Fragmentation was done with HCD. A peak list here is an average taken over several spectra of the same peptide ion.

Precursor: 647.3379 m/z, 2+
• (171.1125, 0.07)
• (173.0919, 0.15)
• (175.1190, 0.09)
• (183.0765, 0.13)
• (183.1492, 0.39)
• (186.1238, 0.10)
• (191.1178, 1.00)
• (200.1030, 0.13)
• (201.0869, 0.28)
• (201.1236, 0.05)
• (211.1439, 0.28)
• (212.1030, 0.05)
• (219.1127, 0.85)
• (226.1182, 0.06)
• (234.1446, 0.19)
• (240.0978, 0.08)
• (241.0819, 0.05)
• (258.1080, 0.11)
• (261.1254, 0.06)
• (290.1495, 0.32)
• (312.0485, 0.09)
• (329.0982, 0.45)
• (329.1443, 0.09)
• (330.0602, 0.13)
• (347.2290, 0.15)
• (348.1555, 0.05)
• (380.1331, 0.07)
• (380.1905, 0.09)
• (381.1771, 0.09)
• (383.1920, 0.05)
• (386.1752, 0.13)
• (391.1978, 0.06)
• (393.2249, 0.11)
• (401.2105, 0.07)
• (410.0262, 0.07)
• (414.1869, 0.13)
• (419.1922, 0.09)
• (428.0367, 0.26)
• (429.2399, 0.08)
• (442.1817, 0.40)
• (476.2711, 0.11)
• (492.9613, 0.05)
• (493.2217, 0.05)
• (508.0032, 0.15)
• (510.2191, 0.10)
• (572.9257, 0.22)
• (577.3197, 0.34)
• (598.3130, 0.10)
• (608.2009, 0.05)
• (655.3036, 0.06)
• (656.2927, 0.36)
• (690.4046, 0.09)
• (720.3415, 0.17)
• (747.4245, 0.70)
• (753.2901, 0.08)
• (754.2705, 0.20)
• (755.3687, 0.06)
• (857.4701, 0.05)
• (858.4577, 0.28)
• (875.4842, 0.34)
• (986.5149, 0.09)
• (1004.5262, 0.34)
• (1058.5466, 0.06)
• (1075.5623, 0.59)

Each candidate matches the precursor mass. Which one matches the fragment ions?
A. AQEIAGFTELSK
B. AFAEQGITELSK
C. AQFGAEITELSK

The peptide is AFAEQGITELSK (B). Match counts for b and y ions: 7 for A, 12 for B and 6 for C.

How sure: 0.99
Ions assigned: 234.1446 = y2, 347.2290 = y3, 476.2711 = y4, 577.3197 = y5, 690.4046 = y6, 747.4245 = y7, 875.4842 = y8, 1004.5262 = y9, 1075.5623 = y10, 219.1127 = b2, 290.1495 = b3, 419.1922 = b4, 857.4701 = y8-H2O, 858.4577 = y8-NH3, 429.2399 = y8-H2O²⁺, 986.5149 = y9-H2O, 191.1178 = a2, 391.1978 = a4, 171.1125 = internal GI, 173.0919 = internal AE-CO, 183.0765 = internal AE-H2O, 201.0869 = internal AE, 201.1236 = internal LS, 240.0978 = internal EQ-H2O, 258.1080 = internal EQ, 329.1443 = internal AEQ, 348.1555 = internal FAE